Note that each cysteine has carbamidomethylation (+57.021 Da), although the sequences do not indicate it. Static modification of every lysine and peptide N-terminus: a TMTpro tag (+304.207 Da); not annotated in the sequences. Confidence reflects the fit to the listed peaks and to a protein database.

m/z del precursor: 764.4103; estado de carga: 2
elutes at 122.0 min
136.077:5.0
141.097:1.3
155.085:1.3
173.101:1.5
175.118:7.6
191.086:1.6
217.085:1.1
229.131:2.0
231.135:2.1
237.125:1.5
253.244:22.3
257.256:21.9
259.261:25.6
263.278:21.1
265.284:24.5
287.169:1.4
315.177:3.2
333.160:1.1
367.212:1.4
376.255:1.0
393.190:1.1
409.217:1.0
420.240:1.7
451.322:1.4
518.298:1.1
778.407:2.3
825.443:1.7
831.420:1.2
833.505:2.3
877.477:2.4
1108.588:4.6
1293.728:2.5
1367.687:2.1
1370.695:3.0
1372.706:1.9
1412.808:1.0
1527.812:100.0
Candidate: DVQMVLEYAR, 90%
Modified residues: only the fixed ones
Theoretical neutral mass: 1526.8088 Da
Error: -1.8 ppm
Matched intensity: 45%
What each peak is: 1527.812 is precursor; 175.118 is y1; 136.077 is imm Y; 1108.588 is y9; 877.477 is b5; 778.407 is b4; 229.131 is y2-NH3; 420.240 is b1; 409.217 is y3

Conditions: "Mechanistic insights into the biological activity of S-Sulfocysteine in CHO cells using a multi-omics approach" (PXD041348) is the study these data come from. The sample comes from Cricetulus griseus. The digestion used trypsin. Data acquired on timsTOF Pro.